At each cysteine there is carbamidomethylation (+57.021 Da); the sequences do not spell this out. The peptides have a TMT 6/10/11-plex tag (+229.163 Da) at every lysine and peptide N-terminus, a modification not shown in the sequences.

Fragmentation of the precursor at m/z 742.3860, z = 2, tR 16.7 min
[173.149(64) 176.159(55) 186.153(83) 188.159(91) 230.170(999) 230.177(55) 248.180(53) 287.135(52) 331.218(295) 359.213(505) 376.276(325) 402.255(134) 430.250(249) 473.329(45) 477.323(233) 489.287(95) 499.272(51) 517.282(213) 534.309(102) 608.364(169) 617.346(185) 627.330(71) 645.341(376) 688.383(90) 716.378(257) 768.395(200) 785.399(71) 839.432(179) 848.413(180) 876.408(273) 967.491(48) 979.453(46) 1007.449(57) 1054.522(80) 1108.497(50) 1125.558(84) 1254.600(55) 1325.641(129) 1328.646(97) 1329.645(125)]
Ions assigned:
376.276  y1
477.323  y2
608.364  y3
768.395  y4
839.432  y5
967.491  y6
1054.522  y7
1125.558  y8
359.213  b1
430.250  b2
517.282  b3
645.341  b4
716.378  b5
876.408  b6
1007.449  b7
1108.497  b8
499.272  b3-H2O
627.330  b4-H2O
331.218  a1
402.255  a2
489.287  a3
617.346  a4
688.383  a5
848.413  a6
979.453  a7
287.135  int. ASQ
230.170  tag ion
Proposed sequence: EASQACMTK
Estimated probability: 0.99
Chemical formula: C55[13C]8H108N14[15N]2O20S2; Theoretical neutral mass: 1482.7576 Da; Explained intensity: 84%; Bonds covered: 8 of 8; Protein's organism: Rattus norvegicus; Stretches of unproven order: none

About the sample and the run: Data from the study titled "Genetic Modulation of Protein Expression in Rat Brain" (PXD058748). The sample analysed here came from Rattus norvegicus. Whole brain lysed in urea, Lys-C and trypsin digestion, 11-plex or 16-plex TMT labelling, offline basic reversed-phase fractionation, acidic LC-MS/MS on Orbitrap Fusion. Sample details: material: whole brain. Digestion of the proteins employed trypsin. Spectra from Orbitrap Fusion, fragmentation method HCD.